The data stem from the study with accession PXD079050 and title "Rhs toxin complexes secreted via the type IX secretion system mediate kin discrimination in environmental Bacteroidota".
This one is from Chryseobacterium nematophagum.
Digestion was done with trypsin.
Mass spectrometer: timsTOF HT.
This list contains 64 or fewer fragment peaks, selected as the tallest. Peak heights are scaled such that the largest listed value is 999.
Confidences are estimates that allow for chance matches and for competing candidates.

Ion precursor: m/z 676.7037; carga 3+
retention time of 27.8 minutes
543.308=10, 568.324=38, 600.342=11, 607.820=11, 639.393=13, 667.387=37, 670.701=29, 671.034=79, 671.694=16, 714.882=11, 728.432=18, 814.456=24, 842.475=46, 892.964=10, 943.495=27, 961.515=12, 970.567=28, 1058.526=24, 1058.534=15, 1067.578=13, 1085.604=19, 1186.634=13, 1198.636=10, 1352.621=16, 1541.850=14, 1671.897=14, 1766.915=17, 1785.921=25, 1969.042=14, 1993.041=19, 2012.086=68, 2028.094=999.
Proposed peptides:
* RPTVNVFEN(+0.98)KNKIENPK (almost certain, 99%)
Molecular formula: C89H146N26O28; Calculated monoisotopic mass: 2027.0800 Da; Precursor mass error: +4.6 ppm; Explained intensity: 88%; Backbone bonds with an ion: 10 of 16; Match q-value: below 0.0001; Order taken from the database: R1-N5, E14-N15, P16-K17
Fragment matches:
- 543.308: y9(2+)
- 568.324: b5
- 600.342: y5
- 607.820: y10(2+)
- 639.393: a6
- 667.387: b6
- 670.701: precursor-H2O(3+)
- 671.034: precursor-NH3(3+)
- 714.882: b12(2+)
- 728.432: y6
- 814.456: b7
- 842.475: y7
- 892.964: b15(2+)
- 943.495: b8
- 970.567: y8
- 1058.526: b9
- 1067.578: y9-H2O
- 1085.604: y9
- 1186.634: b10
- 1541.850: b13
- 1766.915: b15-H2O
- 2028.094: precursor